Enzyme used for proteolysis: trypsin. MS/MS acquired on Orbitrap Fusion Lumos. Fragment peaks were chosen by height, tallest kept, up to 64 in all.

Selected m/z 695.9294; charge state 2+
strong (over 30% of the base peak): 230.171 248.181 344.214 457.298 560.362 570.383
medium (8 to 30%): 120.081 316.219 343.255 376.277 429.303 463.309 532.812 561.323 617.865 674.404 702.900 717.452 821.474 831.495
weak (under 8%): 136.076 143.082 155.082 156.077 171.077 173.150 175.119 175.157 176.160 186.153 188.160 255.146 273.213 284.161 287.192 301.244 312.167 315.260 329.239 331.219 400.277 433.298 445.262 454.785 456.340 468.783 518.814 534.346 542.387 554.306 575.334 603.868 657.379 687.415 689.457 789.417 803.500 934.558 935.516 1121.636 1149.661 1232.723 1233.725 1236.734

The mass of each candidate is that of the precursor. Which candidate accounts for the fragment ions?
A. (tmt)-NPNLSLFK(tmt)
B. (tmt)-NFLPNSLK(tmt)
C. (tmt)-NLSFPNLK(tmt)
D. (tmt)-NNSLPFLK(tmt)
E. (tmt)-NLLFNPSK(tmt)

(tmt)-NLLFNPSK(tmt), labeled E.

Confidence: near certain
Ion assignments:
y1 376.28
y2 463.31
y3 560.36
y4 674.40
y5 821.47
y6 934.56
b1 344.21
b2 457.30
b3 570.38
b4 717.45
b5 831.50
y4-NH3 657.38
a1 316.22
a2 429.30
a3 542.39
a4 689.46
a5 803.50
precursor-NH3²⁺ 687.42
imm F 120.08
cleaved tag 230.17